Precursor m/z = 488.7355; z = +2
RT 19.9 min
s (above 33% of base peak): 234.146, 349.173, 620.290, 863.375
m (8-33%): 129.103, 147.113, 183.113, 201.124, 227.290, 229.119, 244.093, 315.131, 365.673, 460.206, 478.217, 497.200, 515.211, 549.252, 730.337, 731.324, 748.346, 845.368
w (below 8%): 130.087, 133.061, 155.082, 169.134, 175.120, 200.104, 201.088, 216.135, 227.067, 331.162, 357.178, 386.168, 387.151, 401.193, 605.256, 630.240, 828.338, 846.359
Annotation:
129.103	y1-H2O
130.087	y1-NH3
147.113	y1
200.104	internal QA
201.088	internal AE
201.124	a2
216.135	y2-H2O
229.119	b2
234.146	y2
244.093	internal DQ
315.131	internal DQA
331.162	y3-H2O
349.173	y3
357.178	b3
365.673	y7-H2O++
386.168	internal DQAA
387.151	internal AAEN[Deamidated]
460.206	y4-H2O
478.217	y4
549.252	y5
620.290	y6
730.337	y7-H2O
731.324	y7-NH3
748.346	y7
845.368	y8-H2O
863.375	y8
Best candidate: IDQAAEN[Deamidated]SK
Probability correct: 90%
Modified residues: deamidation on N7; Formula: C39H65N11O18; Precursor error: +5.7 ppm; Bonds covered: 8 of 8; Measured neutral mass: 975.456 Da; Order taken from the database: none

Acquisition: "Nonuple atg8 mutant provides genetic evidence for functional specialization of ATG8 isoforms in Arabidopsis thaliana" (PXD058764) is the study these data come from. Taxonomy: Arabidopsis thaliana. Conditions of this sample: strain: Col-0; material: seedlings, 7-day-old; extract: streptavidin pull-down of biotinylated proteins, on-bead trypsin digest. Enzyme: trypsin. The spectra come from Orbitrap Exploris 480, and fragmentation was by HCD.